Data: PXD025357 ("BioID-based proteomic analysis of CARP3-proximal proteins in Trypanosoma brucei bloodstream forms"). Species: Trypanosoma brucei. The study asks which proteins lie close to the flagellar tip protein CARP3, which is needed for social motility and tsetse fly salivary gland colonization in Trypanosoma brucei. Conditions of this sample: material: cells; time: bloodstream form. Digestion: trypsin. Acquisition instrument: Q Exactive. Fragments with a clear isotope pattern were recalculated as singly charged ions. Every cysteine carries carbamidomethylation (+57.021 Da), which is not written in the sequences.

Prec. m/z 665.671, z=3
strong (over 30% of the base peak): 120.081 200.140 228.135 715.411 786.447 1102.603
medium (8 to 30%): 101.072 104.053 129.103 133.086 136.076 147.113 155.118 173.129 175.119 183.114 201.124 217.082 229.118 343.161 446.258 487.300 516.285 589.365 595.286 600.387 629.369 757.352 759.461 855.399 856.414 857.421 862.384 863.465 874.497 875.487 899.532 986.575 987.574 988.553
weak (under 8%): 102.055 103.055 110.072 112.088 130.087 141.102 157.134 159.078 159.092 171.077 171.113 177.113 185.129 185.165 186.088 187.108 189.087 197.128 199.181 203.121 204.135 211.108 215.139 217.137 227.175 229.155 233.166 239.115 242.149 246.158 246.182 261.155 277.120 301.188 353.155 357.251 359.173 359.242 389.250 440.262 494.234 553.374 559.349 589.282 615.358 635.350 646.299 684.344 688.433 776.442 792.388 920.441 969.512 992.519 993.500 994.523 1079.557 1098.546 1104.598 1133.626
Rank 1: TDTTDSQLFSLADLQLAR
Reliability: almost certain, 99%
Modifications: none
Chemical formula: C85H139N23O32
Explained intensity: 33%
Bond coverage: 11 of 17
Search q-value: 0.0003
Species: Trypanosoma brucei
Residues the ladder does not order: T1-D2, T3-L8
Identified fragments: immonium F = 120.081, y7 = 786.447, y6 = 715.411, y1 = 175.119, y9 M+1 = 987.574, immonium Q = 101.072, y9 = 986.575, y4 = 487.300, y5 = 600.387, y8 = 899.532, b2 = 217.082, b8 = 862.384, y10 = 1133.626, y11-NH3^2 = 615.358, y3 = 359.242, y2 = 246.158, a2 = 189.087, immonium R-NH3 = 112.088